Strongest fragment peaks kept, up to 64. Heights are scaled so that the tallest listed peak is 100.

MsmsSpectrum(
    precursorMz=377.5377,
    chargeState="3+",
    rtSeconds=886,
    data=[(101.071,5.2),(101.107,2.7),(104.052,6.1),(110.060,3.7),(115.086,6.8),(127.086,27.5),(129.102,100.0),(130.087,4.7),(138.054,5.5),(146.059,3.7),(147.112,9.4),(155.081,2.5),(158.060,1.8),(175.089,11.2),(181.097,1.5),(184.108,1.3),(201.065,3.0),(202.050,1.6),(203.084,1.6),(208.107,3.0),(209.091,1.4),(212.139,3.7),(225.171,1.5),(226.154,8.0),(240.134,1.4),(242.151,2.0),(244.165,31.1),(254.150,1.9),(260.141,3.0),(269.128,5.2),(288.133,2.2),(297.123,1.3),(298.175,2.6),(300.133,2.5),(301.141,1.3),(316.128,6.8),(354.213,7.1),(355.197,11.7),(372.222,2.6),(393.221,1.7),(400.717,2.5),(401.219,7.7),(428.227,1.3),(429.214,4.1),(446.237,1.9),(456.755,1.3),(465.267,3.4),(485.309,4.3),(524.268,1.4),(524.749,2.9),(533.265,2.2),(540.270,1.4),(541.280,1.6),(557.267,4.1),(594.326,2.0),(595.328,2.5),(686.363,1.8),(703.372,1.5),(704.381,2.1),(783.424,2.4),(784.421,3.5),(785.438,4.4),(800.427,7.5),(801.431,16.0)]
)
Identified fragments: 101.071: immonium Q, 101.107: immonium K, 104.052: immonium M, 129.102: y1-H2O, 130.087: y1-NH3, 147.112: y1, 175.089: a2, 203.084: b2, 226.154: y2-H2O, 244.165: y2, 354.213: y3-H2O, 355.197: y3-NH3, 372.222: y3, 400.717: y6^2, 428.227: b4, 429.214: internal PW(+31.99)I, 485.309: y4, 557.267: internal PW(+31.99)IQ, 703.372: y5, 800.427: y6
Best match: AMKPW(+31.99)IQPK
Match confidence: 90%
Lower-ranked matches: -
Modified residues: dioxidation on W5
Matched intensity: 59%
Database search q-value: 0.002
Protein: Alpha-S2-casein (CSN1S2, P02663)
Measured neutral mass: 1129.591 Da
Residues whose order the peaks leave open: A1-M2

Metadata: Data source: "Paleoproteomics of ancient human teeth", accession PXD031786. This one is from Homo sapiens. The sample: material: ancient tooth. Protease for the digest: trypsin. Which instrument? Orbitrap Exploris 480.